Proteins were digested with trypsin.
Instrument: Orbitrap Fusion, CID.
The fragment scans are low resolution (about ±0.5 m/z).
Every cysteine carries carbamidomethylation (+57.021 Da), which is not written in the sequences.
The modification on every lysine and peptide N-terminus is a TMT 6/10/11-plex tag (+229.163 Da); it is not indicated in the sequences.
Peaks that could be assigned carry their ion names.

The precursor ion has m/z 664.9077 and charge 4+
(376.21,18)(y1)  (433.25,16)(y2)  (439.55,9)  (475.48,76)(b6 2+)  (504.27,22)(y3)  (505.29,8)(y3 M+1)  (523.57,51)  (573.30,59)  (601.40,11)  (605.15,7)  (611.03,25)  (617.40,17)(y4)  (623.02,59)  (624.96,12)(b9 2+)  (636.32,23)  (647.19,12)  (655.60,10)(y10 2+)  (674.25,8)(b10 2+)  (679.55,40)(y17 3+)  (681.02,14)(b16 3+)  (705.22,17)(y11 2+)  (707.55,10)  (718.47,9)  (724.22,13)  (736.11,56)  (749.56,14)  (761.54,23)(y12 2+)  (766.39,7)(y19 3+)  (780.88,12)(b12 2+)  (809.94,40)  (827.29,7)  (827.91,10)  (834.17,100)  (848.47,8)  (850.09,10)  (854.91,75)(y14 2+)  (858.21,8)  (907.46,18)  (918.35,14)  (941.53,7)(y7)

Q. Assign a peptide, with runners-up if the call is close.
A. MFLRGDSVIVVLRNPLIAGK
Posterior probability: 0.99
Other possibilities: none close

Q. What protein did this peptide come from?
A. Small nuclear ribonucleoprotein Sm D2 (SNRPD2, P62316), residues 99 to 118.